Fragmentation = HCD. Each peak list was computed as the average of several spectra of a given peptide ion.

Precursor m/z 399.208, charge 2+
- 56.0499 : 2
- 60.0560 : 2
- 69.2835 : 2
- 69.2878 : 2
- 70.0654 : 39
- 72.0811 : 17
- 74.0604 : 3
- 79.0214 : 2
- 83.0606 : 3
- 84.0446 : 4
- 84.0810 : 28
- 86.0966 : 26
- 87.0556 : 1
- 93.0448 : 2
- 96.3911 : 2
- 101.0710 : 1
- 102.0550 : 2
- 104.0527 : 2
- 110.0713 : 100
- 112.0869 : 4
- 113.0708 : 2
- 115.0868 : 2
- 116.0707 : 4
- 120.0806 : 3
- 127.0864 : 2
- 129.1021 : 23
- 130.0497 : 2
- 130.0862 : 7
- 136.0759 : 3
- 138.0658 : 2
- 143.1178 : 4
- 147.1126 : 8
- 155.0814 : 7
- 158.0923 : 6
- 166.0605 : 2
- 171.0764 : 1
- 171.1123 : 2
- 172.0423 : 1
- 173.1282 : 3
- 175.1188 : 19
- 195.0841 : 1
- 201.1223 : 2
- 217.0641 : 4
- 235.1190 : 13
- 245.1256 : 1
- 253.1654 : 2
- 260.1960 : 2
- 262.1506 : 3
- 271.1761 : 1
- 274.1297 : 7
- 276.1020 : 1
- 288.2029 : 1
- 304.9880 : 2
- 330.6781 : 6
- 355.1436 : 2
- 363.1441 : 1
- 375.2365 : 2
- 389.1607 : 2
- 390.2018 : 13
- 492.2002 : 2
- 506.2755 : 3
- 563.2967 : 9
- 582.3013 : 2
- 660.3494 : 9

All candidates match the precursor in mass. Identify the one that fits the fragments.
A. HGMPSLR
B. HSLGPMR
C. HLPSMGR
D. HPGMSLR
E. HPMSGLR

Choice D (HPGMSLR). Count the b and y ions that match: 6 for A, 3 for B, 4 for C, 8 for D and 6 for E.

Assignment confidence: 99%
Explained peaks: 70.0654 = imm P | 86.0966 = imm L/I | 104.0527 = imm M | 110.0713 = imm H | 112.0869 = imm R-NH3 | 127.0864 = int PG-CO | 155.0814 = int PG | 158.0923 = y1-NH3 | 173.1282 = int SL-CO | 175.1188 = y1 | 201.1223 = int SL | 235.1190 = b2 | 245.1256 = y4-NH3²⁺ | 271.1761 = y2-NH3 | 274.1297 = b3-H2O | 276.1020 = int GMS | 288.2029 = y2 | 330.6781 = y6²⁺ | 375.2365 = y3 | 390.2018 = p-H2O²⁺ | 492.2002 = b5-H2O | 506.2755 = y4 | 563.2967 = y5 | 660.3494 = y6